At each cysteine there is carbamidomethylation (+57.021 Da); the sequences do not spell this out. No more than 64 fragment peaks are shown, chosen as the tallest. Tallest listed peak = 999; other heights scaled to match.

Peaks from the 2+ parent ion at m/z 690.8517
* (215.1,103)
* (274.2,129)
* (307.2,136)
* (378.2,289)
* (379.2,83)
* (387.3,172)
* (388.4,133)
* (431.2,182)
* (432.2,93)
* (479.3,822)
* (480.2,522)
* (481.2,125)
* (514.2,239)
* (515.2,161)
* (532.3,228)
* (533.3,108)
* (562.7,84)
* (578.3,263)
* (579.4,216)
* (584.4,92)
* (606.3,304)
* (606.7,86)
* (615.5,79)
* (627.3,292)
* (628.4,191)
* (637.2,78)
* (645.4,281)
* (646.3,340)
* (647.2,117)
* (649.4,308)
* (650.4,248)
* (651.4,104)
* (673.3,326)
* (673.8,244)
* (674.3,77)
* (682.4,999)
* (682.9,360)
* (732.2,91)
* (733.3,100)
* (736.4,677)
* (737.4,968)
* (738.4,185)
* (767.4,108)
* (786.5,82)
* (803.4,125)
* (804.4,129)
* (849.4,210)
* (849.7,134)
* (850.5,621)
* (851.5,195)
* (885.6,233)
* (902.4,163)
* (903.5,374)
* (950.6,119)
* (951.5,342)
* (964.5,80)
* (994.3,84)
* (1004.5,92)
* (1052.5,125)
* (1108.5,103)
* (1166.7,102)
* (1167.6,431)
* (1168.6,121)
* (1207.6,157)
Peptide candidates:
1) LTDTTLSAVTACK (prob. 99%)
Elemental formula: C57H101N15O22S; Precursor mass error: -5.6 ppm; Explained intensity: 32%; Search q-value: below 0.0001; From protein: Electron transfer flavoprotein subunit alpha (AB1Y20_009893, A0AB34K792); Observed mass: 1379.689 Da; Residues the ladder does not order: L1-T2, D3-T4, C12-K13
Annotation: 307.2 y2; 378.2 y3; 479.3 y4; 578.3 y5; 649.4 y6; 736.4 y7; 849.4 y8; 950.6 y9; 1166.7 y11; 215.1 b2; 431.2 b4; 532.3 b5; 645.4 b6; 803.4 b8; 902.4 b9; 514.2 b5-18; 627.3 b6-18; 379.2 y3 isotope; 533.3 b5 isotope

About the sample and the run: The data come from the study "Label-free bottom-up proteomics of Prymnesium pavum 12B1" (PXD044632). Taxon: Prymnesium parvum. Recorded for this sample: strain: 12B1; material: lyophilized cell pellet; extract: tryptic peptides (urea/SDS lysate). Protein cleavage by trypsin. Which instrument and fragmentation? Orbitrap Fusion and CID. The fragment scans are low resolution (about ±0.5 m/z).